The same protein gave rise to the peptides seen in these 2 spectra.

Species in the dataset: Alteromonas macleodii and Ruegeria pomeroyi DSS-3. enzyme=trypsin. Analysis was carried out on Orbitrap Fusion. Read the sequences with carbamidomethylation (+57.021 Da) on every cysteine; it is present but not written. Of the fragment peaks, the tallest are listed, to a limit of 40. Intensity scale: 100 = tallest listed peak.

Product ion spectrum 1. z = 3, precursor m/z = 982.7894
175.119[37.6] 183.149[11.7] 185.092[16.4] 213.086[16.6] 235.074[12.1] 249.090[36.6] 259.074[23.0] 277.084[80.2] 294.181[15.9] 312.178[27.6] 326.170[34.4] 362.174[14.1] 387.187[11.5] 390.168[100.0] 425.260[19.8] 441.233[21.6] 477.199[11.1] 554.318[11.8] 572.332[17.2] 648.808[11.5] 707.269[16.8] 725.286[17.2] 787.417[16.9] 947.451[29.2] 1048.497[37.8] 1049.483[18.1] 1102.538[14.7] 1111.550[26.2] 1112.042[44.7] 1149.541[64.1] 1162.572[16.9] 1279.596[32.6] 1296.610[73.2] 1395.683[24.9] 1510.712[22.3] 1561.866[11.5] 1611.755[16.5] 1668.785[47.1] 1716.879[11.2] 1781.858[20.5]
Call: M(+15.99)EISM(+15.99)TPLTELGTDVFTTCNTFLHR, 99%
What each peak is:
b3: 390.168
b2: 277.084
y10: 1296.610
y9: 1149.541
y14: 1668.785
y19 2+ M+1: 1112.042
y8: 1048.497
y1: 175.119
a2: 249.090
b3-CH4SO: 326.170
y10-NH3: 1279.596
y7: 947.451
y2: 312.178
y19 2+: 1111.550
y11: 1395.683
b2-H2O: 259.074
y12: 1510.712
int(PLTE): 441.233
y15: 1781.858
y3: 425.260
b6: 725.286
y4: 572.332
y6: 787.417
b6-H2O: 707.269
b2-CH4SO: 213.086
y13: 1611.755
y19-H2O 2+: 1102.538
a3: 362.174
int(SM(+15.99)): 235.074
y4-H2O: 554.318
y10 2+: 648.808
int(LGTD): 387.187
b4: 477.199

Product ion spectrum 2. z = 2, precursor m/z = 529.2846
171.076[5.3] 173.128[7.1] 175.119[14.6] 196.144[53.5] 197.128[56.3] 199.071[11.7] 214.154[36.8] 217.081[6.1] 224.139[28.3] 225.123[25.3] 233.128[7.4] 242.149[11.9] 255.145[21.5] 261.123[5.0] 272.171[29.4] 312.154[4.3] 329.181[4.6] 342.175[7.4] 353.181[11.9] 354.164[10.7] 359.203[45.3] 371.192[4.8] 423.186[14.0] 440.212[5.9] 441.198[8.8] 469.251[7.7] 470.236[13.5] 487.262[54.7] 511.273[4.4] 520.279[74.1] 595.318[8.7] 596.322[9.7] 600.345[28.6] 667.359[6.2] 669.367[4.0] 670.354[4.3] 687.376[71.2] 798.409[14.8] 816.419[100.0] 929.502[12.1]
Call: QLESLQSPR, 99%
What each peak is:
y7: 816.419
precursor-H2O 2+: 520.279
y6: 687.376
y4: 487.262
y3: 359.203
a2: 214.154
y2: 272.171
y5: 600.345
b2-H2O: 224.139
b2-NH3: 225.123
y2-NH3: 255.145
y7-H2O: 798.409
y1: 175.119
y4-NH3: 470.236
y8: 929.502
b2: 242.149
b3-H2O: 353.181
int(ES-H2O): 199.071
b3-NH3: 354.164
b4-NH3: 441.198
y4-H2O: 469.251
y3-NH3: 342.175
int(ES): 217.081
b4-H2O: 440.212
b3: 371.192
int(SLQ): 329.181
y6-NH3: 670.354
y6-H2O: 669.367

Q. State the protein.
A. Cytochrome c domain-containing protein (SPOA0039, Q5LLJ8, Ruegeria pomeroyi).

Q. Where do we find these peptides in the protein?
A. QLESLQSPR (348-356), MEISMTPLTELGTDVFTTCNTFLHR (402-426).

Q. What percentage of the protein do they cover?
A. Coverage = 34/639 residues = 5%.